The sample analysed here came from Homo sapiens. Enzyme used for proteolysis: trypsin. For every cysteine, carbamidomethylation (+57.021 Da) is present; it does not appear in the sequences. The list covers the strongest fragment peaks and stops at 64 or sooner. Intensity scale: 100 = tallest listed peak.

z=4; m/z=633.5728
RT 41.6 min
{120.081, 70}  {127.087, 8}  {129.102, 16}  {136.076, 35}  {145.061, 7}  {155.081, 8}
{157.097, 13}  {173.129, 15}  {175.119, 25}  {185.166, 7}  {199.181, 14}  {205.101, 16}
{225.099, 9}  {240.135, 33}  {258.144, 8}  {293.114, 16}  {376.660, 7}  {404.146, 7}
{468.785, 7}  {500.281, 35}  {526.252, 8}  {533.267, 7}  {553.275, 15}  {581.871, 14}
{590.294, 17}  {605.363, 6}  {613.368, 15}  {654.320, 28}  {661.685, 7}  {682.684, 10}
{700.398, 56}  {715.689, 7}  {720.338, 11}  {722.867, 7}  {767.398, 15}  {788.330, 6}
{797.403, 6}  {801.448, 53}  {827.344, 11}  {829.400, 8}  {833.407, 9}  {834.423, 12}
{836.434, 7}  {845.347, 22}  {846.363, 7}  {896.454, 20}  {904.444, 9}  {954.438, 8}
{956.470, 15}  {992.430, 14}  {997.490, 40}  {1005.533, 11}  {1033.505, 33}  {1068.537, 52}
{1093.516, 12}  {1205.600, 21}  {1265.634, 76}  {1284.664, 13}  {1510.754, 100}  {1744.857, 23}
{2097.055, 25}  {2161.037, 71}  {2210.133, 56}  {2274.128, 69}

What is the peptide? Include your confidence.
GSILDAM[Oxidation]RPQQLHATEITSSGFR 99%

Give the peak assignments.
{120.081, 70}[immonium F]  {127.087, 8}[n/a]  {129.102, 16}[n/a]  {136.076, 35}[n/a]  {145.061, 7}[b2]  {155.081, 8}[n/a]
{157.097, 13}[n/a]  {173.129, 15}[n/a]  {175.119, 25}[y1]  {185.166, 7}[n/a]  {199.181, 14}[n/a]  {205.101, 16}[n/a]
{225.099, 9}[n/a]  {240.135, 33}[b3-H2O]  {258.144, 8}[b3]  {293.114, 16}[n/a]  {376.660, 7}[n/a]  {404.146, 7}[n/a]
{468.785, 7}[n/a]  {500.281, 35}[n/a]  {526.252, 8}[y10-NH3²⁺]  {533.267, 7}[n/a]  {553.275, 15}[y5]  {581.871, 14}[n/a]
{590.294, 17}[n/a]  {605.363, 6}[n/a]  {613.368, 15}[n/a]  {654.320, 28}[y6]  {661.685, 7}[n/a]  {682.684, 10}[y18³⁺]
{700.398, 56}[n/a]  {715.689, 7}[n/a]  {720.338, 11}[n/a]  {722.867, 7}[n/a]  {767.398, 15}[y7]  {788.330, 6}[n/a]
{797.403, 6}[n/a]  {801.448, 53}[n/a]  {827.344, 11}[n/a]  {829.400, 8}[n/a]  {833.407, 9}[n/a]  {834.423, 12}[n/a]
{836.434, 7}[y15²⁺]  {845.347, 22}[n/a]  {846.363, 7}[n/a]  {896.454, 20}[y8]  {904.444, 9}[n/a]  {954.438, 8}[n/a]
{956.470, 15}[n/a]  {992.430, 14}[n/a]  {997.490, 40}[y9]  {1005.533, 11}[n/a]  {1033.505, 33}[b19²⁺]  {1068.537, 52}[y10]
{1093.516, 12}[n/a]  {1205.600, 21}[y11]  {1265.634, 76}[n/a]  {1284.664, 13}[n/a]  {1510.754, 100}[n/a]  {1744.857, 23}[n/a]
{2097.055, 25}[y19-CH4SO]  {2161.037, 71}[y19]  {2210.133, 56}[y20-CH4SO]  {2274.128, 69}[y20]

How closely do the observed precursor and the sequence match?
theoretical_mz=633.5722; error=+0.9 ppm.